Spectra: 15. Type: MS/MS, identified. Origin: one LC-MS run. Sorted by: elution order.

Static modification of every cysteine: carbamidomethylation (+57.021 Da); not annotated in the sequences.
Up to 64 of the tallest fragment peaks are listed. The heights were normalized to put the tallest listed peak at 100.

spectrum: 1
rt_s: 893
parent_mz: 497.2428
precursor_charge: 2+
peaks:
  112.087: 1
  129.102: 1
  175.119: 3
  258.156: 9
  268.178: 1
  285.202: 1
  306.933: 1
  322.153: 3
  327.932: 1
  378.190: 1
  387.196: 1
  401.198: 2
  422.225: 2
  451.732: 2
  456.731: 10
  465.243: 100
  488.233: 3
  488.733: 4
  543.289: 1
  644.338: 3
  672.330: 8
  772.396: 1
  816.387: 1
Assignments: prec-64^2 at 465.243, y2-64 at 258.156, b5 at 672.330, prec-17^2 at 488.733, a5 at 644.338, y1 at 175.119, y2 at 322.153, prec-18^2 at 488.233, y3-64 at 387.196, b4 at 543.289, b2-17 at 268.178, immonium R-17 at 112.087, b2 at 285.202
Top candidate: KREEEM(ox)R (0.90)
Elemental formula: C38H68N14O15S
From protein: Transmembrane emp24 domain-containing protein 10 (TMED10, P49755)
Residues: 170-176
Neutral mass: 992.471 Da

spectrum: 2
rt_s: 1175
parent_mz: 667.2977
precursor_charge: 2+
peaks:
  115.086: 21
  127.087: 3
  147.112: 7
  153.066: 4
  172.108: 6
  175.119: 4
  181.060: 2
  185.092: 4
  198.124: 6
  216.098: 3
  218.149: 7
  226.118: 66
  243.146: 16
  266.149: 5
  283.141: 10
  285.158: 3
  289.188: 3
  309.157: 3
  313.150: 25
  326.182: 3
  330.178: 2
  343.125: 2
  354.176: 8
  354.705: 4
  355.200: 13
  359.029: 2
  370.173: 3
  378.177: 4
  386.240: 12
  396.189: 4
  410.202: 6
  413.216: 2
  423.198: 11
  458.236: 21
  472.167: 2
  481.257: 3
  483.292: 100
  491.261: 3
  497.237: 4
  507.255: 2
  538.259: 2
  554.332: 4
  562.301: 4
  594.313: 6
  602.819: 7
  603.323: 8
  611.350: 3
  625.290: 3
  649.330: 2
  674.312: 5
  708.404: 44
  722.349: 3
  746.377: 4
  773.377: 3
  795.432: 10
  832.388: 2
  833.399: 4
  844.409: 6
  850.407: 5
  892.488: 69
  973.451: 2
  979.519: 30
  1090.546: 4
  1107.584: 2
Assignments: y4 at 458.236, y8 at 844.409, y6 at 674.312, y1 at 175.119, y7 at 773.377, b5-18 at 472.167, y9 at 973.451, b4-18 at 343.125
Top candidate: SGSEEAVTDPGER (0.90)
Elemental formula: C52H84N16O25
From protein: Piezo-type mechanosensitive ion channel component 1 (PIEZO1, Q92508)
Residues: 1619-1631
Neutral mass: 1332.581 Da

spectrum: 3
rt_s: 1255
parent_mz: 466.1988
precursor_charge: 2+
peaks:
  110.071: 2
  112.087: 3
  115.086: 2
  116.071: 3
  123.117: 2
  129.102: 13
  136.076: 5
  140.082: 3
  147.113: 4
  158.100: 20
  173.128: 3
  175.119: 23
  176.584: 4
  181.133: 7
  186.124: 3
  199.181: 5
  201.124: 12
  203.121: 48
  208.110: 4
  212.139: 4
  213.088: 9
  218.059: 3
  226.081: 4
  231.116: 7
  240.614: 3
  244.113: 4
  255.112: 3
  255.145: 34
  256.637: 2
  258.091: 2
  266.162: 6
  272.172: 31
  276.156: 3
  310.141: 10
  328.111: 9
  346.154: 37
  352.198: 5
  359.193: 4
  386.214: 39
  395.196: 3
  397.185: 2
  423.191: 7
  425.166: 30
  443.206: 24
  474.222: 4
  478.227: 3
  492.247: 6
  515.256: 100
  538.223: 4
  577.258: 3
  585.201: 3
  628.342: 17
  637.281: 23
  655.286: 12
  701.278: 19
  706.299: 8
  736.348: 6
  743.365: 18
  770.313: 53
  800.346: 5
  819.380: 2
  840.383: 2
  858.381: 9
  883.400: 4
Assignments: a2 at 203.121, y5-64 at 637.281, y5 at 701.278, y1-18 at 129.102, y3 at 423.191, b2 at 231.116, y6-64 at 736.348, y6 at 800.346, immonium Y at 136.076, y1 at 147.113, y4 at 538.223, y4-64 at 474.222, y3-64 at 359.193, y2 at 276.156
Top candidate: MVYDM(ox)EK (0.90)
Elemental formula: C39H62N8O14S2
From protein: Nicastrin (NCSTN, Q92542)
Residues: 343-349
Neutral mass: 930.383 Da

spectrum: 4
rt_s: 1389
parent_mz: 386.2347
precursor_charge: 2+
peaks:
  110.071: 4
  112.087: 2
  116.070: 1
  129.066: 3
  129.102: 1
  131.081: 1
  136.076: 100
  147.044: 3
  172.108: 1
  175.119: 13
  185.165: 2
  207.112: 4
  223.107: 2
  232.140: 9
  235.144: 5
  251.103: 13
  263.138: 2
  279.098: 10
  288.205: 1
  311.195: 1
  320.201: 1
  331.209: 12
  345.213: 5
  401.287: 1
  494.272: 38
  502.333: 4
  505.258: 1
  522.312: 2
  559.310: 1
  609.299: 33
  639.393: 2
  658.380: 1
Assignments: y3 at 345.213, a2 at 185.165, y5 at 559.310, y6 at 658.380, y1-18 at 129.102
Top candidate: IVDVPTK (0.90)
Elemental formula: C35H62N8O11
From protein: 2-phosphoxylose phosphatase 1 (PXYLP1, Q8TE99)
Residues: 281-287
Neutral mass: 770.455 Da

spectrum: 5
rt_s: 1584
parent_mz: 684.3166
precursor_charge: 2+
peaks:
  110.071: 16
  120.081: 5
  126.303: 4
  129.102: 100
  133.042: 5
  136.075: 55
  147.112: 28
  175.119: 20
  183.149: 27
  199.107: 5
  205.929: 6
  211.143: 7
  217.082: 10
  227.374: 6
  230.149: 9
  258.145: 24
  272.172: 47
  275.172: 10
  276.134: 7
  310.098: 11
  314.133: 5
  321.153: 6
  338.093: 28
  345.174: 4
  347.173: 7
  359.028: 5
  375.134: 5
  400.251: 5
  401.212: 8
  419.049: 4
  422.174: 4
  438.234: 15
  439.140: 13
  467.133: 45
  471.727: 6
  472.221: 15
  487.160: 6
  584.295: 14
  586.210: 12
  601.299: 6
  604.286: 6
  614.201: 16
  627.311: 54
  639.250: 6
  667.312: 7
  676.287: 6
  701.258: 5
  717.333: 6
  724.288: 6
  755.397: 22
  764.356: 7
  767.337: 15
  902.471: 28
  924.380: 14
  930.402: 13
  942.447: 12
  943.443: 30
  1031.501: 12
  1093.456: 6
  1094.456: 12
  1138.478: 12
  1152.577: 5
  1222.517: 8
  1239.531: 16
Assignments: y1-18 at 129.102, immonium Y at 136.075, y1 at 147.112, y2-17 at 258.145, y9 at 1239.531, y3 at 438.234, b6 at 767.337, y6 at 924.380, b7 at 930.402, y8 at 1138.478, y2 at 275.172, b2 at 230.149, y9-17 at 1222.517, y5 at 764.356, b8 at 1093.456, b5 at 604.286, int(CYY) at 487.160, y4 at 601.299, immonium C(cam) at 133.042, int(DVC) at 375.134, b3 at 345.174
Top candidate: KTDVCYYYQK (0.99)
Elemental formula: C62H90N14O19S
From protein: Beta-galactoside alpha-2,6-sialyltransferase 1 (ST6GAL1, P15907)
Residues: 349-358
Neutral mass: 1366.619 Da

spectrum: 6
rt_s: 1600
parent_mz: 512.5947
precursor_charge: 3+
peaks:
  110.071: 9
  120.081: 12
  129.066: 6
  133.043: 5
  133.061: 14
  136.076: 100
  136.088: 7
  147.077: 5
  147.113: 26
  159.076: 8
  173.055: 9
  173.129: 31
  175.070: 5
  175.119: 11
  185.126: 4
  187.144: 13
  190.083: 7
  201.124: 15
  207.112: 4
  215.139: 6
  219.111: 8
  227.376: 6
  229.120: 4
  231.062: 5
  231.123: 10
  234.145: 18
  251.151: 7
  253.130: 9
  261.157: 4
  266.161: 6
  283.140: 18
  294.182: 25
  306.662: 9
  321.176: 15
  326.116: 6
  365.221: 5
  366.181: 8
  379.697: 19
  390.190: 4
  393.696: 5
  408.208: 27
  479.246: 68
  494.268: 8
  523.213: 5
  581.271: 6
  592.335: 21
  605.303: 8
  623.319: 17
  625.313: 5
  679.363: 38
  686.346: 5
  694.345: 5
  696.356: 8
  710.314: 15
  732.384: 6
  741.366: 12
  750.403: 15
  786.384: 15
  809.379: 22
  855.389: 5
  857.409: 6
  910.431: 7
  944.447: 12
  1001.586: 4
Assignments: immonium Y at 136.076, y5 at 479.246, y7 at 679.363, int(SI-28) at 173.129, y4 at 408.208, y1 at 147.113, y6 at 592.335, y2 at 234.145, b5 at 623.319, y3 at 321.176, y8 at 750.403, b6 at 786.384, int(SI) at 201.124, b8 at 944.447, y5-18^2 at 231.123, immonium H at 110.071, int(AS) at 159.076, b5-18 at 605.303, b4 at 494.268, int(HL) at 251.151, b2 at 266.161, b7 at 857.409, y8-18 at 732.384, int(SS) at 175.070, int(SS-28) at 147.077, b6^2 at 393.696, int(LD) at 229.120
Top candidate: KHLDEYASIASSSK (0.99)
Elemental formula: C66H106N18O24
From protein: Lysophosphatidylcholine acyltransferase 2 (LPCAT2, Q7L5N7)
Residues: 362-375
Neutral mass: 1534.762 Da

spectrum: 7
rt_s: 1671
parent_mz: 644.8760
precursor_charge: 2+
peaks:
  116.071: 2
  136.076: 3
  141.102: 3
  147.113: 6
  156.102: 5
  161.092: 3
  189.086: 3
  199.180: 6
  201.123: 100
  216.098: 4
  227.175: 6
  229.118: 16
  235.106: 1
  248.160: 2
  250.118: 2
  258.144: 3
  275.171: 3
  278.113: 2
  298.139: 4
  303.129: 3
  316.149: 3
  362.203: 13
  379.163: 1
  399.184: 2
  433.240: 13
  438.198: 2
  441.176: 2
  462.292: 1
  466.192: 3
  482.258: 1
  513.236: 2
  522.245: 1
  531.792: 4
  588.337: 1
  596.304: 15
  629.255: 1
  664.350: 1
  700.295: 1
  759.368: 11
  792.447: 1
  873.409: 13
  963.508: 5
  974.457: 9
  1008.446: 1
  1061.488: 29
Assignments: a2 at 199.180, y1 at 147.113, b2 at 227.175, y9 at 963.508, y10^2 at 531.792, y2 at 248.160, y9^2 at 482.258, y11^2 at 588.337, y6 at 664.350, y7 at 792.447, y4 at 462.292
Top candidate: LLVGNKSDLTTK (0.90)
Elemental formula: C56H101N15O19
Neutral mass: 1287.737 Da
Further peaks fit a co-eluting peptide: DISTNYYASQK, charge 2, m/z 645.30; its peaks: b2 at 229.118, y2 at 275.171, b3 at 316.149, y3 at 362.203, y4 at 433.240, y5 at 596.304, y6 at 759.368, y7 at 873.409, y8 at 974.457, y9 at 1061.488

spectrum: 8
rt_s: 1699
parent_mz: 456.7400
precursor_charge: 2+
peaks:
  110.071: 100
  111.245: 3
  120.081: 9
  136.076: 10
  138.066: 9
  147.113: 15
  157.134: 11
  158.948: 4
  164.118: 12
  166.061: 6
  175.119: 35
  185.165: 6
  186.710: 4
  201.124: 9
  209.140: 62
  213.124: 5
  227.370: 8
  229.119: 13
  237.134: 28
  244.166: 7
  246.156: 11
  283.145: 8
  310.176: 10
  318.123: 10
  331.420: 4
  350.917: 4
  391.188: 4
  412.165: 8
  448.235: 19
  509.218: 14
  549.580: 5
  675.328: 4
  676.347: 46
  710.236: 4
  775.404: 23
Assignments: immonium H at 110.071, a2 at 209.140, y5 at 676.347, y1 at 175.119, b2 at 237.134, y6 at 775.404, y3 at 448.235, int(LD) at 229.119, y2-17 at 318.123, int(LD-28) at 201.124
Top candidate: HVLDLCR (0.95)
Elemental formula: C38H65N13O11S
From protein: Exostosin-like 3 (EXTL3, O43909)
Residues: 78-84
Neutral mass: 911.465 Da

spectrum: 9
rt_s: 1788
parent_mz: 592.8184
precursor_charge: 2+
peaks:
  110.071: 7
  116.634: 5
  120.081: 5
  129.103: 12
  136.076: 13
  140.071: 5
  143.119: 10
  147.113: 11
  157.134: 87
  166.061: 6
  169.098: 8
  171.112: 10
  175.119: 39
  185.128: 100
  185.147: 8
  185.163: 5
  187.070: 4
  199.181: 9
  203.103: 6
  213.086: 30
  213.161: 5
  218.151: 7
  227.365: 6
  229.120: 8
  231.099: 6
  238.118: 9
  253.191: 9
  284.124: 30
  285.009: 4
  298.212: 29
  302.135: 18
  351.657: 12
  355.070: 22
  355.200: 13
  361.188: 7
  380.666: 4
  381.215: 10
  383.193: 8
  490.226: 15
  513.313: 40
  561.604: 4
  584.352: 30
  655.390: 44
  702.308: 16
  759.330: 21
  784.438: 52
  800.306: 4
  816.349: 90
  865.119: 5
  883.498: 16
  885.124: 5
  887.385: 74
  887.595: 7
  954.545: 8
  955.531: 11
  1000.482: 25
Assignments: y8 at 784.438, y7 at 655.390, y5 at 513.313, y1 at 175.119, y6 at 584.352, b3-18 at 284.124, b2-18 at 213.086, b3 at 302.135, y9 at 883.498, b4-18 at 383.193, y10 at 954.545, a2 at 203.103, b2 at 231.099
Top candidate: ETAVEAAPALGR (0.99)
Elemental formula: C50H85N15O18
From protein: Semaphorin-3B (SEMA3B, Q13214)
Residues: 248-259
Neutral mass: 1183.622 Da
Further peaks fit a co-eluting peptide: ALLAGGPDEADR, charge 2, m/z 592.80; its peaks: b2 at 185.128, b3 at 298.212, y4 at 490.226, y6 at 702.308, y7 at 759.330, y8 at 816.349, y9 at 887.385

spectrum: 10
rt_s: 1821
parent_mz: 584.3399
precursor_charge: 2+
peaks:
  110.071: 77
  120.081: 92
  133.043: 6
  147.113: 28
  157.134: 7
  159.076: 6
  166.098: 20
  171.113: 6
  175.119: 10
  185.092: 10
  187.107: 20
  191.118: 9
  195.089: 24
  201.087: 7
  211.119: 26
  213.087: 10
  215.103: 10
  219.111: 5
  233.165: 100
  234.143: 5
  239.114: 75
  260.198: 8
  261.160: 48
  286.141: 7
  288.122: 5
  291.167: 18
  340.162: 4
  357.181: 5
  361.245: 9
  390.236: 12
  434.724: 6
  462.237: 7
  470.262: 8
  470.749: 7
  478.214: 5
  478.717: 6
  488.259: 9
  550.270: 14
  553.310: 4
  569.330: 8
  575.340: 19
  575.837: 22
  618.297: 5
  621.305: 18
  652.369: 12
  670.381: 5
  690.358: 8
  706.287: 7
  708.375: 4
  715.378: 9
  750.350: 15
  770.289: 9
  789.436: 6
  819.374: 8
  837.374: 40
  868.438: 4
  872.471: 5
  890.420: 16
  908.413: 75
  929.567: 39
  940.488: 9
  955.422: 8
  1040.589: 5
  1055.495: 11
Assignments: immonium H at 110.071, b2 at 239.114, y9 at 929.567, y1 at 147.113, a2 at 211.119, prec-18^2 M+1 at 575.837, prec-18^2 at 575.340, y3 at 361.245, int(PTGTLV) at 569.330, int(PTGTL) at 470.262, y2 at 260.198, b7-18 at 690.358, b7 at 708.375
Top candidate: HTPTGTLVTIK (0.99)
Elemental formula: C52H90N14O16
From protein: STE20-related kinase adapter protein beta (STRADB, Q9C0K7)
Residues: 79-89
Neutral mass: 1166.665 Da

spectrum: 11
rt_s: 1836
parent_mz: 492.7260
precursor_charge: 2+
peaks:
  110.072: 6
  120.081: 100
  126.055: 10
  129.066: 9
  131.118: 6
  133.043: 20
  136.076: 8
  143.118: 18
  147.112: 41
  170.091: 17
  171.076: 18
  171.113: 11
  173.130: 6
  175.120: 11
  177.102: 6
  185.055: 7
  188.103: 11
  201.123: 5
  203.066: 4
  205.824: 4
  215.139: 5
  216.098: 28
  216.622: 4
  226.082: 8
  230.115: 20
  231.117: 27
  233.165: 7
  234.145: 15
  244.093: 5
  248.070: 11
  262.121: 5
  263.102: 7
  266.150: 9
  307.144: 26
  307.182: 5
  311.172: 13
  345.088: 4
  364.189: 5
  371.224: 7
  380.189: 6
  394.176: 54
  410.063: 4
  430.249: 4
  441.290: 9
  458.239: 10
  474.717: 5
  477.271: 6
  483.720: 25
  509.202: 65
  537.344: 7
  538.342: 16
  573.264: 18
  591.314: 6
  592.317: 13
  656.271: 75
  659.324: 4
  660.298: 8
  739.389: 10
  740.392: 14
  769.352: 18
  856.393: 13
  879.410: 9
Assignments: immonium F at 120.081, y5 at 656.271, y4 at 509.202, y3 at 394.176, y1 at 147.112, b2 at 216.098, y2 at 307.144, prec-18^2 at 483.720, immonium C(cam) at 133.043, b5-18 at 573.264, y6 at 769.352, b3-18 at 311.172, y7 at 856.393, a2 at 188.103, int(SC) at 248.070, b4-18 at 458.239, b6-18 at 660.298, int(DS-18) at 185.055, int(FD) at 263.102, int(SL-28) at 173.130, int(SL) at 201.123, int(DS) at 203.066
Top candidate: QSLFDSCK (0.99)
Elemental formula: C41H65N11O15S
From protein: Solute carrier family 15 member 4 (SLC15A4, Q8N697)
Residues: 293-300
Neutral mass: 983.437 Da

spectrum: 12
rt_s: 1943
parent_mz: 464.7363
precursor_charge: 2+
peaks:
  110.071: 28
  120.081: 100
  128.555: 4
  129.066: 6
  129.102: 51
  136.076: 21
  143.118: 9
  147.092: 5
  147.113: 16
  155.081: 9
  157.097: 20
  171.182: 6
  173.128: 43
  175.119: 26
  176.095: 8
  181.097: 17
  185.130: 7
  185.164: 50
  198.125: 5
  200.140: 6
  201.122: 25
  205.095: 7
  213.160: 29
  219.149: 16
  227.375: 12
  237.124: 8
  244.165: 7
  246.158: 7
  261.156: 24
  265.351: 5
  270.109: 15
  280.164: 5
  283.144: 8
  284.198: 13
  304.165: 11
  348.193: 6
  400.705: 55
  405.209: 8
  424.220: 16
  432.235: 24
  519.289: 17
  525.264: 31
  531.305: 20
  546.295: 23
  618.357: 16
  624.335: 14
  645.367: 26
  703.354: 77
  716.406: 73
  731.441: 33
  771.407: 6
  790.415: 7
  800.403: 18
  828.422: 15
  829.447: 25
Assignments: y6 at 703.354, y7^2 at 400.705, y1 at 175.119, y3 at 432.235, y4 at 531.305, y7 at 800.403, int(PGD) at 270.109, b4 at 283.144, y2 at 246.158, b2 at 129.066, a3 at 198.125
Top candidate: GAPGDVWAR (0.99)
Elemental formula: C41H61N13O12
From protein: Beta-1,3-galactosyltransferase 6 (B3GALT6, Q96L58)
Residues: 85-93
Neutral mass: 927.458 Da

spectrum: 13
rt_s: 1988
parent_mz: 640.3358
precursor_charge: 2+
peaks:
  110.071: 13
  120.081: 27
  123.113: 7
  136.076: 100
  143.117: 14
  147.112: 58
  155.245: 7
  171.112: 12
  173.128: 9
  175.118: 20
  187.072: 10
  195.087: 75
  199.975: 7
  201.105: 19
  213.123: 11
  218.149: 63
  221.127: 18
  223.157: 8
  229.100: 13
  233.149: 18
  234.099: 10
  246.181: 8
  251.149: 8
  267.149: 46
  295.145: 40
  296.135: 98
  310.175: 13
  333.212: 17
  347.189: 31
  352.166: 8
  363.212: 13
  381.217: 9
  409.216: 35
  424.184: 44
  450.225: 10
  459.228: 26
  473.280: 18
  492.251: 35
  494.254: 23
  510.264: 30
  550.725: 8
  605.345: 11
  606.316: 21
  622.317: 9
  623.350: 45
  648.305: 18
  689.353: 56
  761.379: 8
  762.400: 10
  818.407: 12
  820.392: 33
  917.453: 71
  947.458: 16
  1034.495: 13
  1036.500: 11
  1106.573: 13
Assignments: y1 at 147.112, y9-17^2 at 510.264, immonium F at 120.081, b5 at 648.305, y3 at 333.212, b8 at 947.458, b9 at 1034.495, b7 at 818.407, b6 at 761.379, y2 at 246.181
Top candidate: RSEFQLGESVK (0.90)
Elemental formula: C55H90N16O19
From protein: Guanine nucleotide-binding protein subunit alpha-12 (GNA12, Q03113)
Residues: 170-180
Neutral mass: 1278.657 Da

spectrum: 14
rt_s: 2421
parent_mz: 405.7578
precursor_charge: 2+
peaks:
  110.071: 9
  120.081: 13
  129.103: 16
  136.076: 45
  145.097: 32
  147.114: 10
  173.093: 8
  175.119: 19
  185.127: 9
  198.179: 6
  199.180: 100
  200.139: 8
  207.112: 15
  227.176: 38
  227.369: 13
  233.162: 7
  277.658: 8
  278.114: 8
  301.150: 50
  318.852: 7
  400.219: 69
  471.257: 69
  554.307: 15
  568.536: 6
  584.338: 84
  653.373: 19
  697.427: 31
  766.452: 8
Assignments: a2 at 199.180, y6 at 584.338, b2 at 227.176, y7 at 697.427, y1-18 at 129.103, y1 at 147.114
Top candidate: ILPGSPVK (0.90)
Elemental formula: C38H67N9O10
From protein: Spermatogenesis-associated protein 31H1 (SPATA31H1, Q68DN1)
Residues: 1516-1523
Neutral mass: 809.501 Da

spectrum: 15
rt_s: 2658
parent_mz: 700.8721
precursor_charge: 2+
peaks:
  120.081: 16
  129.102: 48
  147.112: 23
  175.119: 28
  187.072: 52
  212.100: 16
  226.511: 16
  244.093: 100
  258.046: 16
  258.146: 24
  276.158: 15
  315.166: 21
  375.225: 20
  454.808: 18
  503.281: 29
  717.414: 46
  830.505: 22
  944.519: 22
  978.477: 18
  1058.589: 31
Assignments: b3 at 244.093, b2 at 187.072, y1-18 at 129.102, y6 at 717.414, y9 at 1058.589, y4 at 503.281, y2-18 at 258.146, y1 at 147.112, y7 at 830.505, y3 at 375.225, y2 at 276.158
Top candidate: DAGVNNLTIQVEK (0.99)
Elemental formula: C59H101N17O22
From protein: Proton-coupled zinc antiporter SLC30A5 (SLC30A5, Q8TAD4)
Residues: 716-728
Neutral mass: 1399.730 Da

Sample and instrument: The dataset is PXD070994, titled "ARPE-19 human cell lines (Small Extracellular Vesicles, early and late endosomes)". The biological source of the sample is Homo sapiens. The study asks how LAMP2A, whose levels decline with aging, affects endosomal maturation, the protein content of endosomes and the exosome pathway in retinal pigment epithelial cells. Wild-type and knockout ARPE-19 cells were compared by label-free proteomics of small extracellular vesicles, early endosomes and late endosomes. Conditions of this sample: strain: ARPE-19; material: late endosomes; genotype: wild type. Protease used: trypsin. Run on Q Exactive HF.